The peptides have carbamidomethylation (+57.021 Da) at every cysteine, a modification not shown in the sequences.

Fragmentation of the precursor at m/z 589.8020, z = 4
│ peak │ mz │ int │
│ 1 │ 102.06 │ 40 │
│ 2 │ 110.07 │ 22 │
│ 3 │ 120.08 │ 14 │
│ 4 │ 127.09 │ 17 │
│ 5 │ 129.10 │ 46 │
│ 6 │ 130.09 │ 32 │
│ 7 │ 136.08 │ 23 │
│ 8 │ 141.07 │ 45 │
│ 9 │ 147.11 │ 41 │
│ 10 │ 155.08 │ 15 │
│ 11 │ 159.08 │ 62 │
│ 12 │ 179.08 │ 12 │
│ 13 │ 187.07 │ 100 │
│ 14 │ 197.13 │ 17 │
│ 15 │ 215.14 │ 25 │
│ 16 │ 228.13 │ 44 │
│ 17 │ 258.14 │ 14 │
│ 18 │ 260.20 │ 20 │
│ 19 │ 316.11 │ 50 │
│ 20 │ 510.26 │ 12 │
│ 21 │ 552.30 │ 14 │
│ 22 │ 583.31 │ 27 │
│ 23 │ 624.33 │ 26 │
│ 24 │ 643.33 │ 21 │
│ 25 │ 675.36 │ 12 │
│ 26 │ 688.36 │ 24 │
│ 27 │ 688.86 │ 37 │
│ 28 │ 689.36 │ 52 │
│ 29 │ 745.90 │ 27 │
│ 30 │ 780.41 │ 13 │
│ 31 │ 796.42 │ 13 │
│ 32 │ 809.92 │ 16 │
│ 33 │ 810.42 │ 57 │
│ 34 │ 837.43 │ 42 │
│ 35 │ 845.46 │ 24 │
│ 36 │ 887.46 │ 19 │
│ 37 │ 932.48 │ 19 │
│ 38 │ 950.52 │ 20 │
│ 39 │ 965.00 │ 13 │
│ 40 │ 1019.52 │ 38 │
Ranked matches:
  GEELGPGNVQKEVSSSFDHVIK - very high, 99%
Modifications: none; Chemical formula: C102H162N28O36; Precursor mass error: +3.5 ppm; Matched intensity: 66%; Backbone bonds with an ion: 10 of 21; Observed mass: 2355.179 Da
Annotation:
mz,ion
102.06,imm E
110.07,imm H
120.08,imm F
127.09,internal-GP-CO
129.10,y1-H2O
130.09,y1-NH3
147.11,y1
155.08,internal-GP
159.08,a2
187.07,b2
228.13,internal-VQ
258.14,internal-KE
260.20,y2
316.11,b3
510.26,y9++
624.33,y17+++
643.33,y18+++
688.36,y12++
688.86,y12++ iso1
689.36,y12++ iso2
887.46,y16++
932.48,y8
1019.52,y9

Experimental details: The sample was prepared from Homo sapiens. Sample details: method: Q Exactive, LC-MS/MS. The digesting enzyme was trypsin. The fragments were produced by HCD.